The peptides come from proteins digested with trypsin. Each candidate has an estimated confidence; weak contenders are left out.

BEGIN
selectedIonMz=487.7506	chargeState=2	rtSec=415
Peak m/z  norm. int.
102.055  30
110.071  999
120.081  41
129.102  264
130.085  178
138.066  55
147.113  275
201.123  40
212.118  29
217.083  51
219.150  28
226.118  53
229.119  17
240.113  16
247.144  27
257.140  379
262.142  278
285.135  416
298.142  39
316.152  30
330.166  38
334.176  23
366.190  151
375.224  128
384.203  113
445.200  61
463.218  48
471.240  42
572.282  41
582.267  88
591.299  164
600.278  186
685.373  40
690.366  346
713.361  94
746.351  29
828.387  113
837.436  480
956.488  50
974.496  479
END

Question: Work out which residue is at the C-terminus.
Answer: Lysine, K.

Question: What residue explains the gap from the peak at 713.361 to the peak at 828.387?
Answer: For a gap of 115.026, the match is aspartate (D), with residue mass 115.027.

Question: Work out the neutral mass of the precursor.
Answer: Using (m/z − 1.00728) × 2, the mass is 973.487 Da.

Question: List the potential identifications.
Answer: HFVSELDK, 99%

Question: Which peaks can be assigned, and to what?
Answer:
- H immonium, 110.071
- y7, 837.436
- precursor, 974.496
- b2, 285.135
- a2, 257.140
- y6, 690.366
- y2, 262.142
- y1, 147.113
- y1-H2O, 129.102
- b5, 600.278
- y1-NH3, 130.085
- y5, 591.299
- b3-H2O, 366.190
- y3, 375.224
- b7, 828.387
- b3, 384.203
- b6, 713.361
- b5-H2O, 582.267
- SE internal, 217.083
- FVSE internal, 463.218
- b4, 471.240
- a5, 572.282
- F immonium, 120.081
- LD-CO internal, 201.123
- VSE-H2O internal, 298.142
- SEL internal, 330.166
- E immonium, 102.055
- VSE internal, 316.152
- FV-CO internal, 219.150
- FV internal, 247.144
- FVS internal, 334.176
- LD internal, 229.119